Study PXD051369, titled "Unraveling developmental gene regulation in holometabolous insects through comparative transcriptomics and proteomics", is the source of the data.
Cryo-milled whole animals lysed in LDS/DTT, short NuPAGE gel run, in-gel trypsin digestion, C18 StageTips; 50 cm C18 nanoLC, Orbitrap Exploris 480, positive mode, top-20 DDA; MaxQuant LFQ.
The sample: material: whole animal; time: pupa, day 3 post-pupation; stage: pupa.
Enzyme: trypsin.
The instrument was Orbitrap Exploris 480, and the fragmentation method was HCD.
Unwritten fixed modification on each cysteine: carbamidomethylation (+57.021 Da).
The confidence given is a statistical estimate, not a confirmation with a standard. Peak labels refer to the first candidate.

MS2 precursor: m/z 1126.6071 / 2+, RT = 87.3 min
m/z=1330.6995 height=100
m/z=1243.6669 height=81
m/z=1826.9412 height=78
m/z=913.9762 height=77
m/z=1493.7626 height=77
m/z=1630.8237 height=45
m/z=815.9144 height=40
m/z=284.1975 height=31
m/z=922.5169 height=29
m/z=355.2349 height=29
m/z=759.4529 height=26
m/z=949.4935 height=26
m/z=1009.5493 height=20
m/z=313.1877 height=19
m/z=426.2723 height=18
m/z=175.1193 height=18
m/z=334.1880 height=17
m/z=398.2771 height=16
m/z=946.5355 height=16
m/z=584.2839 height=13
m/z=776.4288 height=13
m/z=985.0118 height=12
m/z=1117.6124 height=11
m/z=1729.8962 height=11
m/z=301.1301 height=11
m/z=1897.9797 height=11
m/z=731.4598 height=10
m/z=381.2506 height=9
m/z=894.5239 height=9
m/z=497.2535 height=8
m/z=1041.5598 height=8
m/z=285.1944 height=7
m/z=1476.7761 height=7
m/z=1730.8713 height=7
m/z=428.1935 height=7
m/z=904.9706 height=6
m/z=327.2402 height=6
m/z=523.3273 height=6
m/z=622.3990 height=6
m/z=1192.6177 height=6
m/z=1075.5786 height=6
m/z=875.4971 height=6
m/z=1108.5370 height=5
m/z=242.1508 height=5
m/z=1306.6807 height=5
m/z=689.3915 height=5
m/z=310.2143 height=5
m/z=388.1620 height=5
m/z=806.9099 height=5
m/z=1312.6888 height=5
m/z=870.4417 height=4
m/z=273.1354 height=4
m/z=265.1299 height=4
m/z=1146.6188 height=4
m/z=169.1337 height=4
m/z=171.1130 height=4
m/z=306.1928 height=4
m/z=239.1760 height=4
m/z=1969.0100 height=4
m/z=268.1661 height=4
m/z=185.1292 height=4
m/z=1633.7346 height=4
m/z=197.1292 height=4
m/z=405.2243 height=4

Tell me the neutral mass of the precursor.
A neutral mass of 2251.200 Da follows from (m/z − 1.00728) × 2.

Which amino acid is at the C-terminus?
R = arginine.

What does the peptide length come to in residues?
It contains 22 residues.

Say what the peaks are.
175.1193 y1 +R; 689.3915 y6; 776.4288 y7 +S; 875.4971 y8 +V; 946.5355 y9 +A; 1075.5786 y10 +E; 1146.6188 y11 +A; 1243.6669 y12 +P; 1330.6995 y13 +S; 1493.7626 y14 +Y; 1630.8237 y15 +H; 815.9144 y15^2+; 1729.8962 y16 +V; 1826.9412 y17 +P; 913.9762 y17^2+; 1897.9797 y18 +A; 949.4935 y18^2+; 1969.0100 y19 +A; 985.0118 y19^2+; 1041.5598 y20^2+ +L; 171.1130 b2 +GL; 284.1975 b3 +L; 355.2349 b4 +A; 426.2723 b5 +A; 523.3273 b6 +P; 622.3990 b7 +V; 759.4529 b8 +H; 922.5169 b9 +Y; 1009.5493 b10 +S; 1306.6807 b13 +PAE; 1476.7761 b15 +AV; 1312.6888 y13-H2O; 806.9099 y15-H2O^2+; 904.9706 y17-H2O^2+; 327.2402 a4; 398.2771 a5; 731.4598 a8; 894.5239 a9; 1117.6124 precursor-H2O^2+; 169.1337 internal-PV-CO; 185.1292 internal-LA; 197.1292 internal-PV; 268.1661 internal-APV; 273.1354 internal-HY-CO; 301.1301 internal-HY; 334.1880 internal-PVH; 388.1620 internal-HYS; 405.2243 internal-APVH; 497.2535 internal-PVHY; 584.2839 internal-PVHYS

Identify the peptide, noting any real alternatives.
GLLAAPVHYSPAEAVSSQSIVR
Estimated confidence: very strong, 99%

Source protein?
Putative cuticle protein (BmorCPR98, C0H6U0), residues 18 to 39; the same sequence is also encoded elsewhere (other genes: 3).